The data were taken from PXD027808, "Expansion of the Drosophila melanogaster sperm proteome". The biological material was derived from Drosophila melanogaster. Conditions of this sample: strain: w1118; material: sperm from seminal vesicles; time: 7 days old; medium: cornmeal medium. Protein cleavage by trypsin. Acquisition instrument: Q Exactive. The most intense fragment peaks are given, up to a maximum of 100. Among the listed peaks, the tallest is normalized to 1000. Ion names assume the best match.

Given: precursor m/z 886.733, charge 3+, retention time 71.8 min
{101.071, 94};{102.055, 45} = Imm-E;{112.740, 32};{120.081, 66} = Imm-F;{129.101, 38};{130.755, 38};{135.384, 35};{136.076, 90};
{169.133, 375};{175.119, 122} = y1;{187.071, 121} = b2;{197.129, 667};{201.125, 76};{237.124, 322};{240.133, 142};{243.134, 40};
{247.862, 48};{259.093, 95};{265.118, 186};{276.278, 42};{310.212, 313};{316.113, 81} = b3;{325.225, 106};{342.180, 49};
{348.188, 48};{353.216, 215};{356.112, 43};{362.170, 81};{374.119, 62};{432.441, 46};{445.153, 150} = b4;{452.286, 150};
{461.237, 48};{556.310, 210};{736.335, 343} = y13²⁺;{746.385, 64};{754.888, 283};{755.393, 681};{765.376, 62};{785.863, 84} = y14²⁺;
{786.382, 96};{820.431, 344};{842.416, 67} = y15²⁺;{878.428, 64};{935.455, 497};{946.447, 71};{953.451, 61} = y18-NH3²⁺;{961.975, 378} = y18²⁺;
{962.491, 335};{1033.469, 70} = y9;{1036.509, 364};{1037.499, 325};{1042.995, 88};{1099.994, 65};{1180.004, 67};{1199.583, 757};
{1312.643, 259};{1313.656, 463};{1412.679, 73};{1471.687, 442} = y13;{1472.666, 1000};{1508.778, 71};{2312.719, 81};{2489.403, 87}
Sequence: ADEEMC[Carbamidomethyl]PAALVPFGHATEEEEVAR - 0.90
Calculated mass: 2657.1738 Da
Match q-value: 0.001
From protein: Caldesmon-related protein (Crtp, Q9U484)
Residues: 162-185
Observed mass: 2657.177 Da